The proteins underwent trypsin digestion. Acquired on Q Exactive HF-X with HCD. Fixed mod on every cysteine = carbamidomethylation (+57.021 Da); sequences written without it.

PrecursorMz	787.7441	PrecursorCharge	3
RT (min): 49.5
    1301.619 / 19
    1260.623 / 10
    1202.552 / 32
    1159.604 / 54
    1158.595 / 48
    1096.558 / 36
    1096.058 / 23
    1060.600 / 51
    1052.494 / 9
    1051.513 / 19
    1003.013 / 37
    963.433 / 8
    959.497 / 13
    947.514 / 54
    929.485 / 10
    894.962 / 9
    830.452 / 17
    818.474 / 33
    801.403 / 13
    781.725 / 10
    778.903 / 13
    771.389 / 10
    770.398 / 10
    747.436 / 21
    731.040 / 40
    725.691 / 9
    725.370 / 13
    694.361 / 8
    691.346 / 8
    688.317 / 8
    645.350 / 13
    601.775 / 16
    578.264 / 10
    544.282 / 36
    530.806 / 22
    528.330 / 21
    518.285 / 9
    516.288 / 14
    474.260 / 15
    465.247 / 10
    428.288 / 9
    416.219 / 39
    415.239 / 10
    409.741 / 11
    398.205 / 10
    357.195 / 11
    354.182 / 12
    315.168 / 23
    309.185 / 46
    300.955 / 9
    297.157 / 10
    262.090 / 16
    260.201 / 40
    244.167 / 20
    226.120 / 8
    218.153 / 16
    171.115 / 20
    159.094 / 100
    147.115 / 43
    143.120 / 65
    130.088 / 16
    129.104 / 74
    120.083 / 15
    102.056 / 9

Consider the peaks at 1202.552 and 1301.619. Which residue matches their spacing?
They sit 99.067 apart, and that matches valine (V) (residue mass 99.068).

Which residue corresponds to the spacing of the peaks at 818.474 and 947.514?
Measured gap 129.040 versus residue mass 129.043: a match to glutamate (E).

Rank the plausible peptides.
GIWSEEKENEVIEATKEEIK
Reliability: 99%

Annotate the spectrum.
147.115 y1+ +K, 260.201 y2+ +I, 518.285 y4+ +EE, 747.436 y6+ +TK, 818.474 y7+ +A, 409.741 y7++, 947.514 y8+ +E, 474.260 y8++, 1060.600 y9+ +I, 530.806 y9++, 830.452 y14++, 894.962 y15++ +E, 959.497 y16++ +E, 1003.013 y17++ +S, 1096.058 y18++ +W, 731.040 y18+++, 171.115 b2+ +GI, 357.195 b3+ +W, 1202.552 b10+, 601.775 b10++, 1301.619 b11+ +V, 1051.513 b18++, 129.104 y1-H2O+, 130.088 y1-NH3+, 143.120 a2+, 781.725 parent-H2O+++, 102.056 imm. E, 159.094 imm. W, 1096.558 y18++ iso1